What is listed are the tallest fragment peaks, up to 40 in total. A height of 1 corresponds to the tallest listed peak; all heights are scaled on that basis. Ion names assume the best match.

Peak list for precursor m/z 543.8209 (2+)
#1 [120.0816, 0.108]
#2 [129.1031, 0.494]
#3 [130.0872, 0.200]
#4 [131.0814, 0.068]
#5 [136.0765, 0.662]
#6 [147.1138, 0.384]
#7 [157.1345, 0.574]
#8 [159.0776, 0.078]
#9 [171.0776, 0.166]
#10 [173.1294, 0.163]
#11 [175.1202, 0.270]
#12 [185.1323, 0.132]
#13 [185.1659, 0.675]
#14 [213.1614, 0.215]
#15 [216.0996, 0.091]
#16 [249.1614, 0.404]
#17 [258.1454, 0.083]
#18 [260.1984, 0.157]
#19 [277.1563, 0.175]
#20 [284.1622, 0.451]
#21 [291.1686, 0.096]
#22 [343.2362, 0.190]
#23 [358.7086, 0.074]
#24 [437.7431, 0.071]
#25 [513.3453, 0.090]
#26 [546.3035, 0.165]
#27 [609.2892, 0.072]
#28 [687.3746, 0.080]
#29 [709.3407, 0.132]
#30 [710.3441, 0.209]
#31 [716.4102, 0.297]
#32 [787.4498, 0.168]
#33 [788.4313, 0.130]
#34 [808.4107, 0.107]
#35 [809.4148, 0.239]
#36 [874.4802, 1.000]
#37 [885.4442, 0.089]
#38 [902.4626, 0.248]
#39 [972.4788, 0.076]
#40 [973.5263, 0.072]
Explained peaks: 175.1202 is y1, 546.3035 is y4, 716.4102 is y6, 358.7086 is y6(2+), 787.4498 is y7, 874.4802 is y8, 437.7431 is y8(2+), 213.1614 is b2, 185.1659 is a2, 216.0996 is internal SAG, 258.1454 is internal VSA
Peptide matches:
1. LVSAGINK(cm)AR: likely
Observed mass: 1085.627 Da

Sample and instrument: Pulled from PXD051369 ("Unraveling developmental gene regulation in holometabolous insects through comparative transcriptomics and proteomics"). Taxonomy: Bombyx mori. Experimental condition: material: whole animal; time: egg, freshly laid (white); stage: egg. Peptides were generated by digestion with trypsin. Fragmentation: HCD; instrument: Orbitrap Exploris 480.